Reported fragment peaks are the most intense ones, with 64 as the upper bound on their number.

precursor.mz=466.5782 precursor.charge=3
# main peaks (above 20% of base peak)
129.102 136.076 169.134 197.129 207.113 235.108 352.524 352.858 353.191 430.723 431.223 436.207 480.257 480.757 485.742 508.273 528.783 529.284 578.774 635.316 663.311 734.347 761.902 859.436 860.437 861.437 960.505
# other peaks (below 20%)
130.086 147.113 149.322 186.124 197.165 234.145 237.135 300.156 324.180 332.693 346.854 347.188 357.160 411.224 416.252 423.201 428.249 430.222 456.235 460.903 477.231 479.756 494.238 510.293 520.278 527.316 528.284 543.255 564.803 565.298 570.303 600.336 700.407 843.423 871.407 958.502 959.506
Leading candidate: KIADVHAWENSK
P(correct): 0.99
Modifications: none
Molecular formula: C62H96N18O19
Residues the ladder does not order: E9-N10
Marked peaks:
* 129.102 = y_1-H2O
* 130.086 = y_1-NH3
* 147.113 = y_1
* 234.145 = y_2
* 300.156 = int. IAD
* 324.180 = b_6-NH3²⁺
* 332.693 = b_6²⁺
* 411.224 = b_4-NH3
* 423.201 = int. ADVH
* 428.249 = b_4
* 436.207 = y_7²⁺
* 460.903 = precursor-NH3³⁺
* 477.231 = y_4
* 485.742 = y_8²⁺
* 510.293 = b_5-NH3
* 527.316 = b_5
* 543.255 = y_9²⁺
* 578.774 = y_10²⁺
* 635.316 = y_11²⁺
* 663.311 = y_5
* 734.347 = y_6
* 871.407 = y_7

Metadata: Source organism: Arabidopsis thaliana. Label-free proteomics of Arabidopsis seedlings overexpressing AtYchF1 or AtRPS7 in their respective knockdown mutant backgrounds. Lines expressing interaction-deficient mutant forms are included to assess the functional significance of the YchF1–RPS7 interaction, with Columbia wild type as a control. Experimental condition: material: whole seedlings; time: 11 days old. Proteolysis: trypsin. For these measurements the instrument was Orbitrap Fusion Lumos and fragmentation was done by HCD.